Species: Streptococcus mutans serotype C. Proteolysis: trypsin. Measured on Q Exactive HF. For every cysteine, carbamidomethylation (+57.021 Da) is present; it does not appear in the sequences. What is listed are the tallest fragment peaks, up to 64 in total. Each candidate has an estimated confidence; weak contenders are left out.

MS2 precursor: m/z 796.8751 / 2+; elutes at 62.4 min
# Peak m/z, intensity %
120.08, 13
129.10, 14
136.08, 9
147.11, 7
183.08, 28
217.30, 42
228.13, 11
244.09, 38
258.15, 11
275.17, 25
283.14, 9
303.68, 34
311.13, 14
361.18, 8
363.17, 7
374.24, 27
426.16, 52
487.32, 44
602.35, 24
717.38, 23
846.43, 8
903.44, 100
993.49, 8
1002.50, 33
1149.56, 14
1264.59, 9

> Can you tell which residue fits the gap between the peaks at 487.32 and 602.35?
The gap equals 115.03 and corresponds to aspartate (D), which has a residue mass of 115.03.

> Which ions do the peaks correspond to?
ion	m/z
y1	147.11
y2	275.17
y3	374.24
y4	487.32
y5	602.35
y6	717.38
y7	846.43
y8	903.44
y9	1002.50
y10	1149.56
y11	1264.59
y1-H2O	129.10
y2-NH3	258.15
b2-H2O	183.08
b4-H2O	311.13
b5-H2O	426.16
int(VQ)	228.13
int(GAD)	244.09
Imm-F	120.08

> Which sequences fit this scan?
{"EAGADFVGEDDLVQK": 0.99}

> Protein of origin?
Large ribosomal subunit protein uL1 (rplA, Q8DSY0), residues 89 to 103.

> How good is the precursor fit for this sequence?
The m/z calculates to 796.8756, so the error is -0.6 ppm.